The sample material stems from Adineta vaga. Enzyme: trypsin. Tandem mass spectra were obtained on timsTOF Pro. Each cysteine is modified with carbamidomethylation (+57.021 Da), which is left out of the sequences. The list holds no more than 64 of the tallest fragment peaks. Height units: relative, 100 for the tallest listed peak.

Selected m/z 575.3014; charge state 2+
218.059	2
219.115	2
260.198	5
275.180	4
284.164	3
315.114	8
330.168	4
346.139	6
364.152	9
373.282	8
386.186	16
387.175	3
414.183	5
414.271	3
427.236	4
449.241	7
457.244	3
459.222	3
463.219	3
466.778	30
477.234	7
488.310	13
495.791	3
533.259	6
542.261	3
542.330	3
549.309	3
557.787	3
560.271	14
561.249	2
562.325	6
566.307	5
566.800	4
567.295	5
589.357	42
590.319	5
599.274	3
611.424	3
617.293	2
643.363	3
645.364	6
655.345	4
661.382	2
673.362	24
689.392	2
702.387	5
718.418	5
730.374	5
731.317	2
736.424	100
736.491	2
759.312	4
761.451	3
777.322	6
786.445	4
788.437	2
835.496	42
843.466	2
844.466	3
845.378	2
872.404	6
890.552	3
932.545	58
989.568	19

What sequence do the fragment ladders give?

The precursor, m/z 575.3014 with charge state 2+, has neutral mass 1148.588 Da.

From the C-terminus, the y series, with water plus one proton (19.018) as its origin:
y 488.310: +469.292 = an open gap
y 589.357: +101.047 = T
y 736.424: +147.067 = F
y 835.496: +99.072 = V
y 932.545: +97.049 = P
y 989.568: +57.023 = G
Step from the last y ion to MH+: 160.03 = C(+57.02)

Stepping through the b ions from the N-terminus, beginning from a proton (1.007):
b2 218.059: +217.052 = possibly C(+57.02) + G (order not shown)
b3 315.114: +97.055 = P
b4 414.183: +99.069 = V
b5 561.249: +147.066 = F

These steps get as far as CGPVFT[469.292 Da], leaving the gaps open.

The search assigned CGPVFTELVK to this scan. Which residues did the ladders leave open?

The gap of 469.292 is ELVK, calculated 469.290.
Whole peptide: calculated 1148.590 Da, measured 1148.588.

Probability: 98%
Identified fragments: b2+ = 218.059; b3+ = 315.114; a4+ = 386.186; b4+ = 414.183; y8++ = 466.778; int VFTE = 477.234; y4+ = 488.310; a5+ = 533.259; b5+ = 561.249; y5+ = 589.357; y6-H2O+ = 718.418; y6+ = 736.424; y7+ = 835.496; y8+ = 932.545; y9+ = 989.568